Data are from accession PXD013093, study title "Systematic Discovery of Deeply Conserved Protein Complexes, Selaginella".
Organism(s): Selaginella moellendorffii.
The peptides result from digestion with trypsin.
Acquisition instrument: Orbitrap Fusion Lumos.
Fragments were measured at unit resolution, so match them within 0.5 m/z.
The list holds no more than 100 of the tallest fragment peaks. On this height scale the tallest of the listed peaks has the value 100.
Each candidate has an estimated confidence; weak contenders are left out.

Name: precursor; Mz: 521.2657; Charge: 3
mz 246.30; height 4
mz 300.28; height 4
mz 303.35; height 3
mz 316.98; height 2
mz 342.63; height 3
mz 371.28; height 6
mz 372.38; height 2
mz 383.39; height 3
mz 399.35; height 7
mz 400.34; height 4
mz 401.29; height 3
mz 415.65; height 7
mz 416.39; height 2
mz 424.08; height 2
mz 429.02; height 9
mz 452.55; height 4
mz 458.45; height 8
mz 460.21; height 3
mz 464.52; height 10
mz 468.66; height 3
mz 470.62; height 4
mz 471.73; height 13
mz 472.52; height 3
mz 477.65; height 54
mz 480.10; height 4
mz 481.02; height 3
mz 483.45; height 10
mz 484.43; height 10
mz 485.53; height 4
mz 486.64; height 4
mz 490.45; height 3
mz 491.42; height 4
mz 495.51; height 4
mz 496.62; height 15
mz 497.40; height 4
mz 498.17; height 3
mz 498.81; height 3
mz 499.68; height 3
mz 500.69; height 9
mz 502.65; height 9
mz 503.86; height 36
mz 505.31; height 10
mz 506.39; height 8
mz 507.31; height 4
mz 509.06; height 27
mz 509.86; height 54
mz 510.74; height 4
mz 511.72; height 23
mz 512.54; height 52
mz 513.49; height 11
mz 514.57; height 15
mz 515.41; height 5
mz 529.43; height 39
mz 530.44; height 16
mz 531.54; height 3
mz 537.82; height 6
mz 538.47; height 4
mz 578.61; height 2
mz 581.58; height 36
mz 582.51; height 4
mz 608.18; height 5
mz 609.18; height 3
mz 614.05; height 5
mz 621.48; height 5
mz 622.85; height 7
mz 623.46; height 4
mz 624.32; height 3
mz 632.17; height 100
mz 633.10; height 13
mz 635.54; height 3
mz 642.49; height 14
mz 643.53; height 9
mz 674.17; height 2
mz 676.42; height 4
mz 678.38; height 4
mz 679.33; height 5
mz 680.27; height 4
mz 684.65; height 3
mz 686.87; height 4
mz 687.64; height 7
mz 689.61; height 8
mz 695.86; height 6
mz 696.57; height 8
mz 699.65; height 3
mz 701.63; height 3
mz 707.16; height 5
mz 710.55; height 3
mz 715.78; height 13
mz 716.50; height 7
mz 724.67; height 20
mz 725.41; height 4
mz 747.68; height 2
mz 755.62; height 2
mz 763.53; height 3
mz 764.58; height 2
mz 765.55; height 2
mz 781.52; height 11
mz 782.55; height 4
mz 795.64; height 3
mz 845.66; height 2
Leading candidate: GGGQTSDIVDSLEKR
P(correct): 0.95
Elemental formula: C63H108N20O26
Precursor mass error: +0.6 ppm
Intensity explained: 20%
Bond coverage: 4 of 14
Annotated peaks: 581.58 [y10^2], 464.52 [y12^3], 724.67 [y13^2], 483.45 [y13^3], 502.65 [y14^3], 632.17 [y11^2 or y5]